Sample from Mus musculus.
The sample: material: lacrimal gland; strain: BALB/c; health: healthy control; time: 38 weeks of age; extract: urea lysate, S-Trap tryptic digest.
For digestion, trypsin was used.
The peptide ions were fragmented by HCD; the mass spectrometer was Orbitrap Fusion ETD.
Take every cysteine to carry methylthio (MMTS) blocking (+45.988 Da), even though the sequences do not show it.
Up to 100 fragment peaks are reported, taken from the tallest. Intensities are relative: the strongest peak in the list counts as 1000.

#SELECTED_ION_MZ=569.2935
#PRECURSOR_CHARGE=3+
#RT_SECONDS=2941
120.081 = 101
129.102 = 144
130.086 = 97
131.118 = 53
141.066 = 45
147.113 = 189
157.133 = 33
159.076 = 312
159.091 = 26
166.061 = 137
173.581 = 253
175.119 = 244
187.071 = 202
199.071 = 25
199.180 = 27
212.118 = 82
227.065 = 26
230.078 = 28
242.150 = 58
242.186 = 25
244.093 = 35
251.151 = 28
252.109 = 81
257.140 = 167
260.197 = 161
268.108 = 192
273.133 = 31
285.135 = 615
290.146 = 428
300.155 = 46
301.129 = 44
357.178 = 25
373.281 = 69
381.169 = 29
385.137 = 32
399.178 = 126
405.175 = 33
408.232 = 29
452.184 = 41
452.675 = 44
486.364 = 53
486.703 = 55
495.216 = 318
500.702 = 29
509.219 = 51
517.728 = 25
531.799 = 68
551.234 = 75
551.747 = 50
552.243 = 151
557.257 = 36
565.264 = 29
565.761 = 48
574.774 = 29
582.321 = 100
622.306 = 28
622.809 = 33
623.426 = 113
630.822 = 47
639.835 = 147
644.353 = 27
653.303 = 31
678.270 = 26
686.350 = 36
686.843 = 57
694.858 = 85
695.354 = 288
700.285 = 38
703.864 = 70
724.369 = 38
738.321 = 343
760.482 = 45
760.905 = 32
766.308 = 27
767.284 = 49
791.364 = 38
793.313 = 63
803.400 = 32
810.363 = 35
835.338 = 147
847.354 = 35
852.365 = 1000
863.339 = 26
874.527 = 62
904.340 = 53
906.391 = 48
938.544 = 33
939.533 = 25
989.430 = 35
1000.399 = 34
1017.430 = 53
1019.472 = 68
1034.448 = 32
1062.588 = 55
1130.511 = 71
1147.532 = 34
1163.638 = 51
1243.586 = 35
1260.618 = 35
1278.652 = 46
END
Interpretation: DALQDTGMNHHLLLK
Probability: 0.99
Lower-ranked matches: none in contention
Molecular formula: C73H120N22O23S | Matched intensity: 27% | Bonds covered: 12 of 14 | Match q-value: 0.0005 | Measured neutral mass: 1704.859 Da | Termini: one end was not made by the enzyme | Residues whose order the peaks leave open: D1-A2, G7-M8
Ions assigned:
- 129.102: y1-H2O
- 130.086: y1-NH3
- 147.113: y1
- 159.076: a2
- 187.071: b2
- 242.186: y2-H2O
- 260.197: y2
- 300.155: b3
- 357.178: internal LQD
- 373.281: y3
- 486.364: y4
- 531.799: y9^2
- 582.321: y10^2
- 623.426: y5
- 639.835: y11^2
- 694.858: y12-H2O^2
- 695.354: y12-NH3^2
- 703.864: y12^2
- 760.482: y6
- 874.527: y7
- 1062.588: y9
- 1163.638: y10
- 1278.652: y11